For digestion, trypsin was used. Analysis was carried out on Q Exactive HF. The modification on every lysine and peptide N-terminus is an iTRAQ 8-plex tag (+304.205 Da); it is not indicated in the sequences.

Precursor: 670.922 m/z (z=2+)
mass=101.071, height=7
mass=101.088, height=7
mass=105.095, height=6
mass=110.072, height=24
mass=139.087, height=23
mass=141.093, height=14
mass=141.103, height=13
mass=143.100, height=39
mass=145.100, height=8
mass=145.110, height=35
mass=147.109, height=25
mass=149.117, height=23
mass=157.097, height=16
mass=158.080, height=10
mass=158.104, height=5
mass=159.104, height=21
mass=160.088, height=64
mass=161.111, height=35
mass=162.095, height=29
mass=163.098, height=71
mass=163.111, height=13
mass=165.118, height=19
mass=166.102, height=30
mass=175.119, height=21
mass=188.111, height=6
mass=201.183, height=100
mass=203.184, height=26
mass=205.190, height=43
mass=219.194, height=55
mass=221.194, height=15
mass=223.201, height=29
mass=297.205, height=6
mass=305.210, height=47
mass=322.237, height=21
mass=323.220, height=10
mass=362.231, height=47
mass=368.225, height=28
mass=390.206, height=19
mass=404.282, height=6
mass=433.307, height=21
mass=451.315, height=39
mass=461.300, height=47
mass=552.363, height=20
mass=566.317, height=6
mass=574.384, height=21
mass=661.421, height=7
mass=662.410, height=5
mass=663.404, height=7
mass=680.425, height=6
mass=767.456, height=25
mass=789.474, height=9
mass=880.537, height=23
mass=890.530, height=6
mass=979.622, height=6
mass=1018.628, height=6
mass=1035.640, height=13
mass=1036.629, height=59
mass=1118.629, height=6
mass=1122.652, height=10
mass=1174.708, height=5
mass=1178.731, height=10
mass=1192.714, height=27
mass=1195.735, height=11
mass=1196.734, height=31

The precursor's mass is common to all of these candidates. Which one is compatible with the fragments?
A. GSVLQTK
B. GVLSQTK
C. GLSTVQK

Candidate B: GVLSQTK. Match counts for b and y ions: 8 for A, 11 for B and 5 for C.

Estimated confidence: high
Peak identities: y1 +K (451.32); y2 +T (552.36); y3 +Q (680.43); y4 +S (767.46); y5 +L (880.54); b1 +G (362.23); b2 +V (461.30); b3 +L (574.38); b4 +S (661.42); b5 +Q (789.47); b6 +T (890.53); y3-NH3 (663.40); a2 (433.31); parent-NH3++ (662.41); imm Q (101.07); whole tag (305.21)